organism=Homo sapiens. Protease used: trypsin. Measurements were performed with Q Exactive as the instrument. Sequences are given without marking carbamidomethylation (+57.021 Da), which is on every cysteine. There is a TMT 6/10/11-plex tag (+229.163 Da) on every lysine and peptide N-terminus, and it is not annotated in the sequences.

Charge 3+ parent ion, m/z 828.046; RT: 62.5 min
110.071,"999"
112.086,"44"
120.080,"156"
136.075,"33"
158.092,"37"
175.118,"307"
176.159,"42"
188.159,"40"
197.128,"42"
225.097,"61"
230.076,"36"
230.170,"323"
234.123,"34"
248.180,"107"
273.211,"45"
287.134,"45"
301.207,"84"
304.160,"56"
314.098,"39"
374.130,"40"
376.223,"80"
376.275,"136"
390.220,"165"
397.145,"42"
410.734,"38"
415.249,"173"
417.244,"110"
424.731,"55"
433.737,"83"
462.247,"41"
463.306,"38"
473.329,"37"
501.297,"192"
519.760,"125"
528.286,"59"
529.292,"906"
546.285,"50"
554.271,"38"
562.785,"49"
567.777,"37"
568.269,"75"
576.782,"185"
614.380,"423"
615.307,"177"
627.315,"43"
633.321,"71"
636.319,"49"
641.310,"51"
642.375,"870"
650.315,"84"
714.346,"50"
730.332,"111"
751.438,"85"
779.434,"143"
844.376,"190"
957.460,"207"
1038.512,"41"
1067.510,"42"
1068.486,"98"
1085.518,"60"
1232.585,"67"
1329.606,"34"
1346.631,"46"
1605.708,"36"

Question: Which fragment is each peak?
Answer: 110.071 imm H, 112.086 imm R-17, 120.080 imm F, 158.092 y1-17, 175.118 y1, 225.097 int HS, 230.076 int DN, 230.170 cleaved tag, 273.211 a1, 287.134 y2-17, 301.207 b1, 304.160 y2, 374.130 int SGDN, 390.220 b5(2+), 397.145 int HSGD, 415.249 b2, 417.244 y3, 424.731 b6-18(2+), 433.737 b6(2+), 462.247 b7(2+), 501.297 a3, 519.760 b8(2+), 529.292 b3, 546.285 y4, 567.777 b9-18(2+), 568.269 b9-17(2+), 576.782 b9(2+), 614.380 a4, 615.307 y5-98, 641.310 b10-18(2+), 642.375 b4, 650.315 b10(2+), 714.346 b11(2+), 730.332 y6-98, 751.438 a5, 779.434 b5, 844.376 y7-98, 957.460 y8-98, 1038.512 b8, 1085.518 y9-98, 1232.585 y10-98, 1346.631 y11-98, 1605.708 y14-98

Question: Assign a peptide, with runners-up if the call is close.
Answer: ANNLHSGDNFQLNDS[+79.9663]EIER
ID confidence: secure, 99%

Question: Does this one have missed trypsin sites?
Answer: None present.